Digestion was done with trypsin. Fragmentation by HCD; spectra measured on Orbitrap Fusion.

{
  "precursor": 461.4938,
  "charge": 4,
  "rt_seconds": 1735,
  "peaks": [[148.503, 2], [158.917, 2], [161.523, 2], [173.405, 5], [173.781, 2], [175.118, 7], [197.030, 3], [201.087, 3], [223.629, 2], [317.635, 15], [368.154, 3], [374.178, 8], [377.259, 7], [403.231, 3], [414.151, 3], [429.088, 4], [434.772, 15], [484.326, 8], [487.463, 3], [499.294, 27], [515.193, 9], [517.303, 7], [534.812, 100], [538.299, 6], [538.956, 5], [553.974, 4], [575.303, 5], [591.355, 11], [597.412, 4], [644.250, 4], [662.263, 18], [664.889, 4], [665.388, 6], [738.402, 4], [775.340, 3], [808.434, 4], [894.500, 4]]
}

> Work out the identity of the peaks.
175.118 is y1; 201.087 is internal AE; 368.154 is b3; 377.259 is y6²⁺; 434.772 is y7²⁺; 484.326 is y4; 499.294 is y8²⁺; 515.193 is b4; 534.812 is y9²⁺; 538.299 is y13³⁺; 591.355 is y10²⁺; 597.412 is y5; 644.250 is b5-H2O; 662.263 is b5; 664.889 is y11²⁺; 665.388 is y11²⁺+i; 738.402 is y12²⁺; 775.340 is b6

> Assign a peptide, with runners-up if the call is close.
TEHM(+15.99)FLAEDRLPIVR 99%